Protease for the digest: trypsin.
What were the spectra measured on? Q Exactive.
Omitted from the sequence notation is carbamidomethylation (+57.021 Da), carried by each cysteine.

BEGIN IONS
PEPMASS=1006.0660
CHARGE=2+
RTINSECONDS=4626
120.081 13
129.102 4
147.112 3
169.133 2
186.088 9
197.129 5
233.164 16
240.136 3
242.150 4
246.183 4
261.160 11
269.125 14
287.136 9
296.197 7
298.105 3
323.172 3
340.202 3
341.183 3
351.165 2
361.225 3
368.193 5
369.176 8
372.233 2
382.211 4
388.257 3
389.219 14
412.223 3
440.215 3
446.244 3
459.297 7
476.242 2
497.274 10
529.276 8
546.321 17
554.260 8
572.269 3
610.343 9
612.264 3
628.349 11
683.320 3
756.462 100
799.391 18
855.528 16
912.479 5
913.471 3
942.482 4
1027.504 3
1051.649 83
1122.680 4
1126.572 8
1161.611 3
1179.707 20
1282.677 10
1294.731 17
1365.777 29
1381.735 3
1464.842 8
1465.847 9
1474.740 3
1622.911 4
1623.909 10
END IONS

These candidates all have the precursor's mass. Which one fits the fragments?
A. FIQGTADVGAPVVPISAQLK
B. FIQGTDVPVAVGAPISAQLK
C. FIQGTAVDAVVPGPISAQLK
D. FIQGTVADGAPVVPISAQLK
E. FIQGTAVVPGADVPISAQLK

D. Per candidate, the matched b and y ions number 14 for A, 10 for B, 12 for C, 16 for D and 12 for E.

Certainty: 99%
Interpreted peaks: {"y1 +K": 147.112, "y3 +QL": 388.257, "y4 +A": 459.297, "y5 +S": 546.321, "y7 +PI": 756.462, "y8 +V": 855.528, "y10 +PV": 1051.649, "y11 +A": 1122.680, "y12 +G": 1179.707, "y13 +D": 1294.731, "y14 +A": 1365.777, "y15 +V": 1464.842, "y17 +GT": 1622.911, "b2 +FI": 261.160, "b3 +Q": 389.219, "b4 +G": 446.244, "y1-H2O": 129.102, "b5-H2O": 529.276, "b6-H2O": 628.349, "a2": 233.164, "a3": 361.225, "PV-CO internal": 169.133, "QG internal": 186.088, "PV internal": 197.129, "IQ internal": 242.150, "QGT-H2O internal": 269.125, "QGT internal": 287.136, "PVV internal": 296.197, "PISAQ internal": 497.274, "imm F": 120.081, "y15 M+1": 1465.847}